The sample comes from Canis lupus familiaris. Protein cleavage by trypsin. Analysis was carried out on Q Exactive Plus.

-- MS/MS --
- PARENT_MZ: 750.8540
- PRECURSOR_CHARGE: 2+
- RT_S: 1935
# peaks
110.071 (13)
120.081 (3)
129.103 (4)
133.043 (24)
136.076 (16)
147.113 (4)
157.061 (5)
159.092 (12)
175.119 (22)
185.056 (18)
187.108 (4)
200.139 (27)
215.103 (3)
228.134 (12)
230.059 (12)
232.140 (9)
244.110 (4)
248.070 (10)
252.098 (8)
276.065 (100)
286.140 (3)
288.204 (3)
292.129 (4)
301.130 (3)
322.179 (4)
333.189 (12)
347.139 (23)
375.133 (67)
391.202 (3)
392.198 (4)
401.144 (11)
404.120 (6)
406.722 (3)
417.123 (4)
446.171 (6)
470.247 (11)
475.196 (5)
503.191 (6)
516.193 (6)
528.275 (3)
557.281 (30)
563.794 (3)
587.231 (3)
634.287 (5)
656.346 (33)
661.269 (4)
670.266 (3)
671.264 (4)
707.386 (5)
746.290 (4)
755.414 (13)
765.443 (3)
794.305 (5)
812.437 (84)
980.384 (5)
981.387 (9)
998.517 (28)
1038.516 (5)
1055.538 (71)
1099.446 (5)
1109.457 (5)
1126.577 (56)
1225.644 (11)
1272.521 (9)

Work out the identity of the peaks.
110.07 → imm(H)
133.04 → a1
159.09 → imm(W)
175.12 → y1
187.11 → internal VS
215.10 → internal DV
228.13 → internal VAG
232.14 → y2
244.11 → internal GW
248.07 → a2
276.07 → b2
286.14 → internal DVA
301.13 → internal GWG
333.19 → y3
347.14 → a3
375.13 → b3
406.72 → y8^2
446.17 → b4
470.25 → y4
475.20 → a5
503.19 → b5
528.28 → y10^2
557.28 → y5
563.79 → y11^2
656.35 → y6
671.26 → b6-18
746.29 → b7
755.41 → y7
812.44 → y8
998.52 → y9
1038.52 → y10-17
1055.54 → y10
1126.58 → y11
1225.64 → y12

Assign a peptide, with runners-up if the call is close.
1) C[+57.0215]DVAGWGVVSHTGR: 99%

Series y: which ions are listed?
y1, y2, y3, y4, y5, y6, y7, y8, y9, y10, y11 and y12.

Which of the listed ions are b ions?
b2, b3, b4, b5 and b7.

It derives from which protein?
Complement factor D (CFD, A0A8C0S7R6), residues 310 to 323; it is shared, with other genes numbering 1.